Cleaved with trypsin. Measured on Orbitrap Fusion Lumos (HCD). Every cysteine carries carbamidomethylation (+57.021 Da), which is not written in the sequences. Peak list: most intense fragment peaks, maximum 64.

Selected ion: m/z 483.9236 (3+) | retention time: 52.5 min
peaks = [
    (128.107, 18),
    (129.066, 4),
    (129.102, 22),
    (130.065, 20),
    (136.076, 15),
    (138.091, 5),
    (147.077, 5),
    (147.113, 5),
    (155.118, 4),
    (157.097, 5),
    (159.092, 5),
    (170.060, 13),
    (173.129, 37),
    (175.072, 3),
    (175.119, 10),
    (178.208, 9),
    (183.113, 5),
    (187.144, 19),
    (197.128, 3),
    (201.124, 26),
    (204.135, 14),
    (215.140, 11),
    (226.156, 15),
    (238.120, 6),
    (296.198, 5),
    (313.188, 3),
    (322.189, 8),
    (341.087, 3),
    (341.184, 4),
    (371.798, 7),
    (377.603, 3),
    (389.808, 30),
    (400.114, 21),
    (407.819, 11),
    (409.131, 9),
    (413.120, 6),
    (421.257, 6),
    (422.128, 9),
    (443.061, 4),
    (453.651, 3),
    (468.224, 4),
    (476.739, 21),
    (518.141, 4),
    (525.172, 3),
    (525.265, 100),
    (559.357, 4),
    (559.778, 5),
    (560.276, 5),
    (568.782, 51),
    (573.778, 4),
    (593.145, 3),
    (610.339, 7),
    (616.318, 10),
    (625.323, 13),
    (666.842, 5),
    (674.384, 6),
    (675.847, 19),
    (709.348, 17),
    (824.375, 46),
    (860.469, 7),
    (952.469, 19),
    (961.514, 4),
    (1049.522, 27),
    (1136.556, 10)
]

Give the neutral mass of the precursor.
It comes to 1448.749 Da, via (m/z − 1.00728) × 3.

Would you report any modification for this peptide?
Modifications to report: none.

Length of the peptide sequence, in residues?
Number of residues: 12.

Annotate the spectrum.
[(175.119, "y1"), (322.189, "y2"), (421.257, "y3"), (709.348, "y5"), (824.375, "y6"), (952.469, "y7"), (476.739, "y7^2+"), (1049.522, "y8"), (525.265, "y8^2+"), (1136.556, "y9"), (568.782, "y9^2+"), (625.323, "y10^2+"), (675.847, "y11^2+"), (201.124, "b2"), (468.224, "y7-NH3^2+"), (559.778, "y9-H2O^2+"), (616.318, "y10-H2O^2+"), (666.842, "y11-H2O^2+"), (183.113, "b2-H2O"), (296.198, "b3-H2O"), (173.129, "a2"), (187.144, "int. TL-CO"), (197.128, "int. TL-H2O"), (215.140, "int. TL"), (226.156, "int. PK"), (313.188, "int. SPK"), (341.184, "int. PKD"), (560.276, "y9-H2O^2+ isotope")]

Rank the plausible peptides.
#1 VTLSPKDCQVFR [secure]

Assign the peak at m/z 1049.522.
The peak at m/z 1049.522 is the ion y8, which here means the last 8 residues (PKDCQVFR), charge 1+.

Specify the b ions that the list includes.
b2.